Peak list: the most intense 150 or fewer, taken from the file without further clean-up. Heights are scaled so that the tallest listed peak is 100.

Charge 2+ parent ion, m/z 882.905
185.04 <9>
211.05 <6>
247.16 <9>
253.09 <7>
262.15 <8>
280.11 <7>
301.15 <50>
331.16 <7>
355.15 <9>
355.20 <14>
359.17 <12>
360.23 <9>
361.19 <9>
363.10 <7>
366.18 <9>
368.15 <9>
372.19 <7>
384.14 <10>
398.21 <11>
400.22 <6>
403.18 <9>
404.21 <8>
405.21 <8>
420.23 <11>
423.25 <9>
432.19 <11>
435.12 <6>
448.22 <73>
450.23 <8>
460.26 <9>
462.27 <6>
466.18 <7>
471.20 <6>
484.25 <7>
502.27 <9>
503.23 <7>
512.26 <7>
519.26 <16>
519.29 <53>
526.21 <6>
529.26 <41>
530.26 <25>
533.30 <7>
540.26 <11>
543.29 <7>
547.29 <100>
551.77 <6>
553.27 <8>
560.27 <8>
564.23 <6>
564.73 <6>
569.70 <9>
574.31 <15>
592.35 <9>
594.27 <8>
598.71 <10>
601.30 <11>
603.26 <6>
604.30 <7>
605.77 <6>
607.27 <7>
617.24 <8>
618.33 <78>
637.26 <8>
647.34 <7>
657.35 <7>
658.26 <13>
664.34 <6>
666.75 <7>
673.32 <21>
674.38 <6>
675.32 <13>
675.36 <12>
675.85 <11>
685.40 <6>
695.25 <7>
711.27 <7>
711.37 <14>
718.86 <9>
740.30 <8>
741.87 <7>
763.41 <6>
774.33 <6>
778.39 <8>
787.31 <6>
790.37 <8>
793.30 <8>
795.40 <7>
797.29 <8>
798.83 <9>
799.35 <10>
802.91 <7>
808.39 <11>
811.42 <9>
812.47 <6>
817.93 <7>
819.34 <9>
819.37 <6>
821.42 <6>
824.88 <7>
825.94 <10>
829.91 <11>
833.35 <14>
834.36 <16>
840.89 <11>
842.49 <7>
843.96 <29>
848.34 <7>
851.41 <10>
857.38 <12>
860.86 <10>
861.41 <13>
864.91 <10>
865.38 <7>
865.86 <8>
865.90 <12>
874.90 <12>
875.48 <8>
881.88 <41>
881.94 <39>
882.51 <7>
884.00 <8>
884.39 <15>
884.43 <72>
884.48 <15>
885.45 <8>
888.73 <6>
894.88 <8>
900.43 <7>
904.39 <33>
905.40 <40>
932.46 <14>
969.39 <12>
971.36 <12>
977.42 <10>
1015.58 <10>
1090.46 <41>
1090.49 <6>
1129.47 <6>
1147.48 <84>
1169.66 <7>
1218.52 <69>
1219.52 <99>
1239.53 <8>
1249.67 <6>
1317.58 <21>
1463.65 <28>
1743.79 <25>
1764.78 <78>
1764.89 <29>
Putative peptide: SNVFVAGDAAC(+57.02)FYDTK (99%)
Backbone bonds with an ion: 10 of 15; Neutral mass: 1763.795 Da; Residues the ladder does not order: S1-V3, Y13-K16
Assignments: b3 at 301.15, int. NVF at 361.19, a4 at 420.23, b4 at 448.22, int. NVFV at 460.26, a5 at 519.29, b5 at 547.29, b6-NH3 at 601.30, b6 at 618.33, b7-H2O at 657.35, y5 at 673.32, b8 at 790.37, y6 at 833.35, b9 at 861.41, y7 at 904.39, b10 at 932.46, y9 at 1090.46, y10-H2O at 1129.47, y10 at 1147.48, y11 at 1218.52, y11 iso1 at 1219.52, b12 at 1239.53, y12 at 1317.58

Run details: The protease here was trypsin. Data acquired on timsTOF Pro.